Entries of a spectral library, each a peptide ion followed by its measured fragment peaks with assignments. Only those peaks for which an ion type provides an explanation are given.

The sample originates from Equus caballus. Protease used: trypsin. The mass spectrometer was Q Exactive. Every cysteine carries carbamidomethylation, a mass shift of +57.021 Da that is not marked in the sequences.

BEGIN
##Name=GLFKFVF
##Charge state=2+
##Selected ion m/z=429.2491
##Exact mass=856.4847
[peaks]
[143.118 3] (a2)
[166.086 100] (y1)
[247.144 13] (y2-H2O)
[265.155 7] (y2)
[318.180 4] (b3)
[446.277 7] (b4)
[540.318 12] (y4)
[565.349 4] (a5)
[575.334 9] (b5-H2O)
[593.345 14] (b5)
[692.412 4] (b6)
END
Confidence: 90%

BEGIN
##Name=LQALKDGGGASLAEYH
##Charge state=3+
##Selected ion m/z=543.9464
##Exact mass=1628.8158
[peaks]
[136.076 39] (imm Y)
[156.077 100] (y1)
[225.123 10] (b2-NH3)
[242.150 24] (b2)
[272.161 6] (internal-ASL)
[301.129 8] (y2-H2O)
[313.187 13] (b3)
[319.140 31] (y2)
[415.194 6] (y8-H2O++)
[430.172 6] (y3-H2O)
[448.182 8] (y3)
[519.219 22] (y4)
[632.305 5] (y5)
[719.334 5] (y6)
[961.433 4] (y10)
[1076.463 4] (y11)
END
Confidence: 99%